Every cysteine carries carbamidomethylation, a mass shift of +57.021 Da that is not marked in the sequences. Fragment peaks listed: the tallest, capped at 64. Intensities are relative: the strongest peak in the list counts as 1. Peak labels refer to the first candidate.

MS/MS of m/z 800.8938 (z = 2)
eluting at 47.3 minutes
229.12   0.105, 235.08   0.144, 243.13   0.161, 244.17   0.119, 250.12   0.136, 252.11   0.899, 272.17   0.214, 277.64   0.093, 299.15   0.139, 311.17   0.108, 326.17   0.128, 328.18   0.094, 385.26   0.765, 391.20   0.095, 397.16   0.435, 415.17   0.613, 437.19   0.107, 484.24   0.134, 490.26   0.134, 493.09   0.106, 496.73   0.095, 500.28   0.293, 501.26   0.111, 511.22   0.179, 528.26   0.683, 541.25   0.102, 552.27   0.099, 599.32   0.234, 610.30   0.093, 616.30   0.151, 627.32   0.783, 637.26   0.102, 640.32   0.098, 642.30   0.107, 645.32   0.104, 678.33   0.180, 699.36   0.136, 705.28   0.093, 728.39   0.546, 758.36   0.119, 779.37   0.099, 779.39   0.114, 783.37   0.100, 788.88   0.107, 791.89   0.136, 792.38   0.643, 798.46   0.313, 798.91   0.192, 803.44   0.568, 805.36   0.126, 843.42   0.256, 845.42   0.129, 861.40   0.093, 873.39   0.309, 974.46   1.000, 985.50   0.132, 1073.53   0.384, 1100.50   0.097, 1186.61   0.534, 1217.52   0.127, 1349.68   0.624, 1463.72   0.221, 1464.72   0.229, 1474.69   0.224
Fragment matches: 229.12 internal VE, 235.08 b2-NH3, 252.11 b2, 272.17 y2, 326.17 internal DIP, 385.26 y3, 397.16 b3-H2O, 415.17 b3, 437.19 b7^2, 490.26 internal NYLV, 500.28 y4, 528.26 b4, 599.32 a5, 610.30 b5-NH3, 627.32 b5, 728.39 y6, 758.36 b6, 791.89 precursor-H2O^2, 792.38 precursor-NH3^2, 843.42 y7, 873.39 b7, 974.46 y8, 1073.53 y9, 1186.61 y10, 1349.68 y11, 1463.72 y12, 1464.72 y12 13C
Candidate: HNYLVMDVEDIPR
Match probability: 99%
Formula: C70H109N19O22S
Backbone bonds with an ion: 10 of 12
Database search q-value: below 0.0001
Precursor neutral mass: 1599.773 Da

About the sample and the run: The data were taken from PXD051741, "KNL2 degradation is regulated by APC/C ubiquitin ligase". This one is from Arabidopsis thaliana. The sample was digested using trypsin. The instrument used was maXis.